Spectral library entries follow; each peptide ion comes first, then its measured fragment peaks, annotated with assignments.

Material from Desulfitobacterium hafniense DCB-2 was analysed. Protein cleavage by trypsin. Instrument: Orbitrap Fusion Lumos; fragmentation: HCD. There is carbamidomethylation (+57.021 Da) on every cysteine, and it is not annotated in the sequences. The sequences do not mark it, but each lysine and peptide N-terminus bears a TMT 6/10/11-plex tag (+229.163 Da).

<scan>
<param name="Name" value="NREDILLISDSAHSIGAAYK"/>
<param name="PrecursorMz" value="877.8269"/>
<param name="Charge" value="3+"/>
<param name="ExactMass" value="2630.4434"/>
<Mz>110.072 178.252 179.093 207.089 209.104 225.099 230.171 253.094 290.163 296.136 372.697 376.278 383.169 429.239 458.294 470.201 471.784 472.283 485.782 528.328 529.306 539.342 542.324 598.866 610.379 681.416 691.392 699.896 727.363 729.412 734.406 738.438 743.412 744.387 769.927 778.931 833.460 840.445 847.461 847.962 851.522 857.473 881.971 890.977 920.546 938.555 942.559 953.531 970.556 976.533 1055.644 1066.612 1075.612 1083.639 1168.726 1179.698 1196.723 1398.784 1485.815 1486.818 1510.834 1511.839 1528.858 1556.852</Mz>
<i>909 540 79 53 50 238 451 55 67 49 358 509 66 140 81 44 44 65 296 69 102 387 402 144 380 251 46 438 119 48 186 999 239 390 114 159 93 131 109 155 466 98 152 83 61 543 62 208 205 55 148 107 142 213 100 80 137 340 101 129 48 56 393 241</i>
<assignment>"immonium H" "" "" "internal HS-H2O" "internal AH" "internal HS" "tag ion" "" "" "internal SAH" "b4 2+" "y1" "internal SAHS" "b5 2+" "" "" "" "" "b6 2+" "" "y8-H2O 2+" "y2" "b7 2+" "b8 2+" "y3" "y4" "" "b10 2+" "b4-NH3" "" "b11-H2O 2+" "y5" "b11 2+" "b4" "b12-H2O 2+" "b12 2+" "" "b5-NH3" "b13 2+" "b13 2+ M+1" "y6" "b5" "b14-H2O 2+" "b14 2+" "y7-H2O" "y7" "a6" "b6-NH3" "b6" "" "a7" "b7-NH3" "y8" "b7" "a8" "b8-NH3" "b8" "b10" "b11" "b11 M+1" "" "" "a12" "b12"</assignment>
</scan>
Match probability: 99%

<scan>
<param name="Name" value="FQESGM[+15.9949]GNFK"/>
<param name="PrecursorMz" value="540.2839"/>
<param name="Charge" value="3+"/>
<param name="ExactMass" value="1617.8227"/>
<Mz>102.055 120.081 136.076 141.066 173.150 175.120 175.157 176.160 178.252 186.154 188.160 205.065 230.171 230.178 241.083 301.245 313.245 329.240 343.673 349.245 352.186 358.741 376.278 377.240 380.697 380.715 386.262 394.267 408.275 415.289 443.284 445.734 463.310 473.331 477.304 490.321 494.243 496.345 505.300 508.333 512.342 513.611 519.291 523.347 561.359 576.395 606.348 620.363 634.343 637.390 677.385 693.380 694.411 703.364 705.438 721.375 730.964 731.462 732.965 750.403 760.385 778.396 889.485 982.455</Mz>
<i>32 116 27 37 47 47 35 73 113 30 43 35 999 49 29 318 29 74 38 64 88 28 585 203 29 33 112 42 30 104 512 36 29 53 44 27 47 28 270 67 60 53 28 424 35 31 93 58 259 86 137 51 214 38 29 175 46 119 88 50 95 429 40 27</i>
<assignment>"immonium E" "immonium F" "" "" "" "" "" "" "" "" "" "internal GM[+15.9949]" "tag ion" "" "" "" "" "" "" "a1" "" "" "y1" "b1" "" "" "" "" "" "" "" "" "" "" "a2" "" "" "" "b2" "" "" "" "" "y2" "" "" "a3" "y3-NH3" "b3" "y3" "y4-NH3" "a4" "y4" "b4-H2O" "" "b4" "" "" "" "a5" "b5-H2O" "b5" "" "b7"</assignment>
</scan>
Match probability: 99%

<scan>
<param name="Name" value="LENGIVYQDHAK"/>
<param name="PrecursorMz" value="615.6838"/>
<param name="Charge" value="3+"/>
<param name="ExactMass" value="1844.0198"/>
<Mz>101.072 110.072 136.077 173.151 181.098 181.110 186.154 209.105 225.100 226.084 230.172 235.146 236.068 244.095 253.095 263.141 292.131 292.692 293.676 301.116 315.262 322.187 324.133 332.687 336.133 341.200 343.257 350.206 364.128 376.279 381.155 390.132 405.230 405.723 407.159 429.259 444.306 447.317 457.301 472.301 478.250 495.768 558.350 584.377 586.345 610.350 643.366 681.394 699.404 711.430 728.456 739.425 756.451 809.452 810.439 827.464 827.525 845.464 855.520 990.528 1018.585 1089.596 1146.644 1261.671</Mz>
<i>30 282 471 25 57 27 19 52 65 37 378 47 23 45 81 21 58 218 37 20 82 38 24 35 25 20 140 50 35 487 20 24 43 67 46 22 36 838 20 205 32 71 32 413 167 29 999 21 229 22 363 24 745 31 71 78 47 24 401 102 73 37 22 83</i>
<assignment>"immonium Q" "immonium H" "immonium Y" "" "" "internal HA-CO" "" "internal HA" "internal DH-CO" "internal EN-H2O" "tag ion" "internal VY-CO" "" "internal EN" "internal DH" "internal VY" "internal YQ" "y3 2+" "" "internal ENG" "a1" "" "internal DHA" "" "" "y4-H2O 2+" "b1" "y4 2+" "" "y1" "internal QDH" "" "y5-H2O 2+" "y5-NH3 2+" "internal YQD" "" "a2" "y2" "" "b2" "" "y6 2+" "a3" "y3" "b3" "" "b4" "y4-H2O" "y4" "" "a5" "b5-NH3" "b5" "y5-H2O" "y5-NH3" "y5" "a6" "" "b6" "y6" "b7" "y7" "b8" "b9"</assignment>
</scan>
Match probability: 99%

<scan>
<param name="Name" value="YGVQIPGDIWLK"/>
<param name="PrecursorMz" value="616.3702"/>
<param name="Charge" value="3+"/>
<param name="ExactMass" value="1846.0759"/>
<Mz>101.055 101.079 101.096 101.118 106.937 106.940 106.951 106.981 109.039 111.212 113.320 113.324 116.071 116.174 118.273 120.081 120.289 120.292 120.345 123.250 136.327 136.373 140.312 140.658 145.661 155.082 155.831 159.092 160.985 170.061 178.249 178.255 179.691 205.224 222.173 227.360 230.171 230.643 243.263 247.345 247.733 247.747 248.437 270.110 306.391 355.199 376.278 393.236 450.257 489.362 521.331 549.326 566.353 649.390 675.443 677.385 762.477 789.530 790.469 1057.630 1058.635 1059.573 1643.859 1734.932</Mz>
<i>37 30 34 30 29 52 31 34 30 35 36 43 40 29 31 52 36 42 45 33 46 35 38 38 44 53 50 410 41 52 224 485 49 45 44 48 181 45 39 57 55 72 48 495 48 133 653 54 239 579 183 508 127 134 408 999 106 90 393 89 103 163 66 59</i>
<assignment>"" "" "" "" "" "" "" "" "" "" "" "" "" "" "" "" "" "" "" "" "" "" "" "" "" "internal PG" "" "immonium W" "" "" "" "" "" "" "" "" "tag ion" "" "" "" "" "" "" "internal PGD" "" "" "y1" "b1" "b2" "y2" "a3" "b3" "" "a4" "y3" "b4" "a5" "" "b5" "y7" "y7 M+1" "b8" "" ""</assignment>
</scan>
Match probability: 99%

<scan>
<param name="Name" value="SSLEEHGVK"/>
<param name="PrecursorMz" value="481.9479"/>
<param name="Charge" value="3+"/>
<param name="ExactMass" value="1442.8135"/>
<Mz>102.055 110.072 110.075 110.076 156.077 167.093 173.150 175.120 176.160 178.253 195.088 201.124 218.151 221.104 221.161 230.171 230.178 239.115 241.083 249.099 250.083 259.094 267.110 294.157 306.121 317.204 324.132 326.213 335.218 376.242 376.278 378.143 382.221 386.226 390.734 404.237 433.299 433.735 442.740 447.732 456.737 475.347 475.944 476.279 485.248 489.326 499.310 517.321 531.365 532.369 618.370 628.354 643.355 643.855 645.361 646.364 669.428 729.401 747.412 757.397 775.407 798.471 913.474 927.514</Mz>
<i>106 837 19 20 19 22 20 47 15 32 88 19 21 80 17 230 21 21 18 68 15 16 65 22 22 58 24 16 193 51 469 18 32 25 20 240 28 35 37 19 134 247 21 24 100 139 29 311 20 999 171 20 19 38 27 728 111 23 266 42 654 25 16 18</i>
<assignment>"immonium E" "immonium H" "" "" "" "internal HG-CO" "" "" "" "" "internal HG" "internal SL" "" "" "" "tag ion" "" "internal EH-CO" "internal EE-H2O" "internal EH-H2O" "" "internal EE" "internal EH" "internal HGV" "internal EHG-H2O" "b1" "internal EHG" "" "y4 2+" "a2" "y1" "" "" "b2-H2O" "y5-H2O 2+" "b2" "" "" "" "b6-H2O 2+" "b6 2+" "y2" "prec-H2O 3+" "prec-H2O 3+ M+1" "b7 2+" "a3" "b3-H2O" "b3" "" "y3" "a4" "b4-H2O" "" "" "" "b4" "y4" "" "a5" "b5-H2O" "b5" "y5" "" "y6"</assignment>
</scan>
Match probability: 99%